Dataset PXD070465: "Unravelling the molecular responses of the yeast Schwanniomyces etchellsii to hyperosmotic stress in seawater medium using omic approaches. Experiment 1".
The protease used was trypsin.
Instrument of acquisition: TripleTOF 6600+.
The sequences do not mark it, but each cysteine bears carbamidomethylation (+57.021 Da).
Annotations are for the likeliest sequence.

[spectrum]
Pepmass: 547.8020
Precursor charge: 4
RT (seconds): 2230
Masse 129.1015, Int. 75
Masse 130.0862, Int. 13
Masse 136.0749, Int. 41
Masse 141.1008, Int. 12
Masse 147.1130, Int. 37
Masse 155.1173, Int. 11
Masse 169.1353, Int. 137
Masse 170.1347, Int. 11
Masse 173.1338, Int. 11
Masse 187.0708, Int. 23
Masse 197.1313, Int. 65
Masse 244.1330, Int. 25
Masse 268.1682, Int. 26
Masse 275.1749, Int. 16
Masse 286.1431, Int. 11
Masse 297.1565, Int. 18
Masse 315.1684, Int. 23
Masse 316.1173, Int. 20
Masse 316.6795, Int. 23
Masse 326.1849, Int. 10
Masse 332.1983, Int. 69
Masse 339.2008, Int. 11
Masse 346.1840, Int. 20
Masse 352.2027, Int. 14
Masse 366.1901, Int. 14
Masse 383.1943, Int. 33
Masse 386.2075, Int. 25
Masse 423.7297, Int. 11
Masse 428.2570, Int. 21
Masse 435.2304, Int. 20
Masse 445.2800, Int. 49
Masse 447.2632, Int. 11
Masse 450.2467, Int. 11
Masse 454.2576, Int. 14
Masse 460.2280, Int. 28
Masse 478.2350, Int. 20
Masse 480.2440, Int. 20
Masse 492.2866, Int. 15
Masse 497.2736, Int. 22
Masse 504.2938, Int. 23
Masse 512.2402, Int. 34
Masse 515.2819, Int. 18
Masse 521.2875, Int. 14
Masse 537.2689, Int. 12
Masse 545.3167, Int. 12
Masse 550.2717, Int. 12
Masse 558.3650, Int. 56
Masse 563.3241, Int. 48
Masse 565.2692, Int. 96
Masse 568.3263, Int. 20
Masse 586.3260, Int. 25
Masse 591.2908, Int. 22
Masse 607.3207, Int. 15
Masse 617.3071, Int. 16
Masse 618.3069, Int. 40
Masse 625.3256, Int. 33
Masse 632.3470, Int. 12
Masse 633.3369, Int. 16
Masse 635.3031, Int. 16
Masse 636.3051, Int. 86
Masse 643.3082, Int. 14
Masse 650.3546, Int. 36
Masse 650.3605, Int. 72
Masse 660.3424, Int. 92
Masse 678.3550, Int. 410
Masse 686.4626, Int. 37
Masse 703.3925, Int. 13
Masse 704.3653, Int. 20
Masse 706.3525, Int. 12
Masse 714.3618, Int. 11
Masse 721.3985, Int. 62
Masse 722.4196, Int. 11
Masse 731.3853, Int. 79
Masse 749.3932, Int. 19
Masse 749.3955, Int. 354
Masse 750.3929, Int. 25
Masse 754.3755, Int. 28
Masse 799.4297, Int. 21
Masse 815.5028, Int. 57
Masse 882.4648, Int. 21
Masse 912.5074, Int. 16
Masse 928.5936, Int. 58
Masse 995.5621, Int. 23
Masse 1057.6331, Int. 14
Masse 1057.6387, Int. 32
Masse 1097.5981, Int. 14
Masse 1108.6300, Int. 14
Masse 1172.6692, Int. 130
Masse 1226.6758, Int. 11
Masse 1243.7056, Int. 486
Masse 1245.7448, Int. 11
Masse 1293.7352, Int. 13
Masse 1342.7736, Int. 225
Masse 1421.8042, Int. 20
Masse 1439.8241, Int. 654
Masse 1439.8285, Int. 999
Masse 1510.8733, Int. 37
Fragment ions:
147.1130 → y1 +K
275.1749 → y2 +Q
332.1983 → y3 +G
445.2800 → y4 +L
558.3650 → y5 +L
686.4626 → y6 +K
815.5028 → y7 +E
928.5936 → y8 +L
1057.6331 → y9 +E
1172.6692 → y10 +D
1243.7056 → y11 +A
1342.7736 → y12 +V
1439.8241 → y13 +P
1510.8733 → y14 +A
504.2938 → y14+++
187.0708 → b2 +AD
315.1684 → b3 +K
478.2350 → b4 +Y
565.2692 → b5 +S
678.3550 → b6 +L
749.3932 → b7 +A
423.7297 → b8++ +P
130.0862 → y1-NH3
428.2570 → y4-NH3
1226.6758 → y11-NH3
1421.8042 → y13-H2O
297.1565 → b3-H2O
460.2280 → b4-H2O
660.3424 → b6-H2O
731.3853 → b7-H2O
366.1901 → b7-H2O++
537.2689 → a5
650.3605 → a6
721.3985 → a7
169.1353 → PV-CO internal
197.1313 → PV internal
244.1330 → DK internal
268.1682 → APV internal
286.1431 → VAD internal
316.1173 → ADE internal
383.1943 → PVAD internal
435.2304 → YSLA internal
492.2866 → KYSL internal
512.2402 → PVADE internal
625.3256 → PVADEL internal
136.0749 → immonium Y
Peptide: ADKYSLAPVADELEKLLGQK
Conf.: 99%
PTMs: none
Formula: C98H162N24O32
Matched intensity: 59%
Cleavages seen: 18 of 19
Measured neutral mass: 2187.179 Da
Residues the ladder does not order: A1-D2